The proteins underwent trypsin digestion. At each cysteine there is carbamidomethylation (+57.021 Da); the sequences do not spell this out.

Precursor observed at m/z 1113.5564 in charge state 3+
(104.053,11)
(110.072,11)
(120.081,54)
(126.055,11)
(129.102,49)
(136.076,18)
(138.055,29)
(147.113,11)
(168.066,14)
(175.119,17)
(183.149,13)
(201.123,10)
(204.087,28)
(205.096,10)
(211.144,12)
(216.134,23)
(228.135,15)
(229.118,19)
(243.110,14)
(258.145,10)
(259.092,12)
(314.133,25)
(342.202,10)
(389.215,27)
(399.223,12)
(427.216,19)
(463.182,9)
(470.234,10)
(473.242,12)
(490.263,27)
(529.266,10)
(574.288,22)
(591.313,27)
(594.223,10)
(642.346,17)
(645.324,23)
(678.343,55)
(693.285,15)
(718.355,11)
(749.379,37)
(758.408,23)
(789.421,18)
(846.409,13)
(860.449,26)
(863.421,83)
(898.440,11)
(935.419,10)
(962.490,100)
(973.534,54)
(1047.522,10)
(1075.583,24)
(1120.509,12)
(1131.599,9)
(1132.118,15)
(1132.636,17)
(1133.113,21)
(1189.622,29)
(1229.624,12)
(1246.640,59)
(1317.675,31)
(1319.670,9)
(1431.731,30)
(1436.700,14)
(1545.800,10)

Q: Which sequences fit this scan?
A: SKPTDIFAIGFEEMVELNAGNIVNASTTNQK
Posterior probability: 99%
Close rivals: none

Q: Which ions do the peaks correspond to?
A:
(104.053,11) immonium M
(110.072,11) ?
(120.081,54) immonium F
(126.055,11) ?
(129.102,49) y1-H2O+
(136.076,18) ?
(138.055,29) ?
(147.113,11) y1+
(168.066,14) ?
(175.119,17) ?
(183.149,13) ?
(201.123,10) internal DI-CO
(204.087,28) ?
(205.096,10) internal GF
(211.144,12) ?
(216.134,23) b2+
(228.135,15) internal LN
(229.118,19) internal DI
(243.110,14) internal NQ
(258.145,10) y2-NH3+
(259.092,12) internal EE
(314.133,25) internal PTD
(342.202,10) internal VEL
(389.215,27) y3+
(399.223,12) ?
(427.216,19) internal PTDI
(463.182,9) internal GFEE
(470.234,10) ?
(473.242,12) internal MVEL
(490.263,27) y4+
(529.266,10) b5+
(574.288,22) y5-NH3+
(591.313,27) y5+
(594.223,10) ?
(642.346,17) b6+
(645.324,23) b12-NH3++
(678.343,55) y6+
(693.285,15) ?
(718.355,11) b13++
(749.379,37) y7+
(758.408,23) ?
(789.421,18) b7+
(846.409,13) ?
(860.449,26) b8+
(863.421,83) y8+
(898.440,11) ?
(935.419,10) ?
(962.490,100) y9+
(973.534,54) b9+
(1047.522,10) ?
(1075.583,24) y10+
(1120.509,12) ?
(1131.599,9) ?
(1132.118,15) ?
(1132.636,17) ?
(1133.113,21) ?
(1189.622,29) y11+
(1229.624,12) y12-NH3+
(1246.640,59) y12+
(1317.675,31) y13+
(1319.670,9) ?
(1431.731,30) y14+
(1436.700,14) ?
(1545.800,10) ?

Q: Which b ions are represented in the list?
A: b2, b5, b6, b7, b8, b9 and b13.